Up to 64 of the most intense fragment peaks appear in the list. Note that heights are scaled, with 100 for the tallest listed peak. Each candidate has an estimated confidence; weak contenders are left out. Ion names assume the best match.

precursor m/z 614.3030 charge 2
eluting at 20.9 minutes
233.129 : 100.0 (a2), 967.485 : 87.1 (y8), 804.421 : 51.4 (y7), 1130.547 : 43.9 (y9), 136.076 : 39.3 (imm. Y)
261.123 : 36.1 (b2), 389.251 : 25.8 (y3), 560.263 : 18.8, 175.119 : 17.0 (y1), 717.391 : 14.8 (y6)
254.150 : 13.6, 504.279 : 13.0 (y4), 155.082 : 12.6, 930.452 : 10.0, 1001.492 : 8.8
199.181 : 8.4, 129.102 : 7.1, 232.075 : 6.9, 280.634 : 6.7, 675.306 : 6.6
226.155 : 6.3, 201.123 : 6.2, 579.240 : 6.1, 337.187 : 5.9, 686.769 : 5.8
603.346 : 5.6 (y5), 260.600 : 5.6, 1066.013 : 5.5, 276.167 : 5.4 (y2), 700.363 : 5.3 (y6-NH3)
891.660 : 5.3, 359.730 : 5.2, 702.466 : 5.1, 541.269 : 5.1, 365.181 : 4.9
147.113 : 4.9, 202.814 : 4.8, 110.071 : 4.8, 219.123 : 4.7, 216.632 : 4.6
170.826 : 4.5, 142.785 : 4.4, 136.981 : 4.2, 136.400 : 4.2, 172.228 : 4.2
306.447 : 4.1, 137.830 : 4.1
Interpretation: PYYSNVDITR (confidence 0.99)
Elemental formula: C55H82N14O18
Precursor mass error: -1.4 ppm
Intensity explained: 67%
Bond coverage: 9 of 9
Precursor neutral mass: 1226.591 Da
Order not fixed by the main ion series: none

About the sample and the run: The peptides result from digestion with trypsin. Mass spectrometer used: Q Exactive.